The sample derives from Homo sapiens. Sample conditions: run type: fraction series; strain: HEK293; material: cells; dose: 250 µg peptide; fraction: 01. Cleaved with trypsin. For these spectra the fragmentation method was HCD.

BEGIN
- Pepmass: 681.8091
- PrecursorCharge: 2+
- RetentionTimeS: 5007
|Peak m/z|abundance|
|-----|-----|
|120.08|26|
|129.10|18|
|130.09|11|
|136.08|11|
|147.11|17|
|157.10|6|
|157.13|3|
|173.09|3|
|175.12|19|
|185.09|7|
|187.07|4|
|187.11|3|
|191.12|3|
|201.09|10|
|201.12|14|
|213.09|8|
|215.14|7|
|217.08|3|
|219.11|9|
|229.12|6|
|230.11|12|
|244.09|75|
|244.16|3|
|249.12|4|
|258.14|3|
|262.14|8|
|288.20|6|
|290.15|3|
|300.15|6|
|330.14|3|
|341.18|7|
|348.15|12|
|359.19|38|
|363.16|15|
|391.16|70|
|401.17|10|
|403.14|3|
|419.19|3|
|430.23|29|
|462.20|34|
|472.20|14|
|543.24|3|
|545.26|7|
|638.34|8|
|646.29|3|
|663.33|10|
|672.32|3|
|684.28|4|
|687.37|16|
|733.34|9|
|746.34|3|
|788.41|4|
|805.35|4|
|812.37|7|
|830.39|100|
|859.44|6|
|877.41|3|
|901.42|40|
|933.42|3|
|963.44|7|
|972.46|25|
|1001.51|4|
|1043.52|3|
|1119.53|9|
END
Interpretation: [Carbamyl]-AEFAAPSTDAPDK (prob. 99%)
Modifications: carbamylation on the N-terminus | Mass error: -4.6 ppm | Share of listed intensity explained: 76% | From protein: Exosome complex component RRP43 (EXOSC8, Q96B26) | Protein positions: 64-76 | Taxon: Homo sapiens | Measured neutral mass: 1361.604 Da | Order not shown by the fragments: A1-E2, S7-T8
Peaks accounted for: 120.08 imm. F, 129.10 y1-H2O, 130.09 y1-NH3, 147.11 y1, 157.10 internal PS-CO, 185.09 internal PS, 187.07 internal DA, 191.12 internal FA-CO, 213.09 internal PD, 217.08 internal TD, 219.11 internal FA, 244.09 b2, 262.14 y2, 290.15 internal FAA, 330.14 internal EFA-H2O, 341.18 y3-H2O, 348.15 internal EFA, 359.19 y3, 363.16 a3, 391.16 b3, 401.17 internal PSTD, 419.19 internal EFAA, 430.23 y4, 462.20 b4, 472.20 internal PSTDA, 545.26 y5, 733.34 y7, 812.37 y8-H2O, 830.39 y8, 901.42 y9, 972.46 y10, 1119.53 y11